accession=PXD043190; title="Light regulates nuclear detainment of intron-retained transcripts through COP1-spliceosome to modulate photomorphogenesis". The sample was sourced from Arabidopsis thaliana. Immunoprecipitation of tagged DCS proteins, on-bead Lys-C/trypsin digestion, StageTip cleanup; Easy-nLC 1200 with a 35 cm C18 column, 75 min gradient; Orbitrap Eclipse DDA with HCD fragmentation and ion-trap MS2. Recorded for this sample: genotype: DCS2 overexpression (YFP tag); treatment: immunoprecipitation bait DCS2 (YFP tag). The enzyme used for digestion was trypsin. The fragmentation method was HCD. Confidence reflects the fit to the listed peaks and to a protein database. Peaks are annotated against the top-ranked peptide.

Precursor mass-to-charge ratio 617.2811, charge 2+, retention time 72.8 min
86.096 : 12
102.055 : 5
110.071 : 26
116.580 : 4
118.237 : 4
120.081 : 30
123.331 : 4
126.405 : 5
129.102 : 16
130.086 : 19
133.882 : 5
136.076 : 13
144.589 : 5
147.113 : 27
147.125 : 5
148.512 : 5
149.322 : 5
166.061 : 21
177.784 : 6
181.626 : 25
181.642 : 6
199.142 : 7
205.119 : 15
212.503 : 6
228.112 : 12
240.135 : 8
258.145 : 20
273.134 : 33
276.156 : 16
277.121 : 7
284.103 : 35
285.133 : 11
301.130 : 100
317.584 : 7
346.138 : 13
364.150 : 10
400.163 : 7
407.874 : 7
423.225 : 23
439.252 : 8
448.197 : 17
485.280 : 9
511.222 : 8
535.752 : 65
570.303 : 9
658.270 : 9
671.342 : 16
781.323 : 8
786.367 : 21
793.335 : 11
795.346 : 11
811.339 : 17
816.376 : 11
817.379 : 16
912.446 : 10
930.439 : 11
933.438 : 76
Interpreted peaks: Imm-E at 102.055 | Imm-H at 110.071 | Imm-F at 120.081 | y1-H2O at 129.102 | y1-NH3 at 130.086 | Imm-Y at 136.076 | y1 at 147.113 | y2-H2O at 258.145 | a2 at 273.134 | y2 at 276.156 | internal-FE at 277.121 | internal-HF at 285.133 | b2 at 301.130 | internal-FDT-H2O at 346.138 | internal-FDT at 364.150 | internal-HFD at 400.163 | y3 at 423.225 | b3 at 448.197 | internal-FDTF at 511.222 | y8²⁺ at 535.752 | y5 at 671.342 | y6 at 786.367 | b6-H2O at 793.335 | b6 at 811.339 | y7 at 933.438
Candidate sequences: {"YHFDTFFEK": 0.99}
Calculated monoisotopic mass: 1232.5502 Da
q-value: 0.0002
Peptide ends: one end was not made by the enzyme
Order taken from the database: T5-F6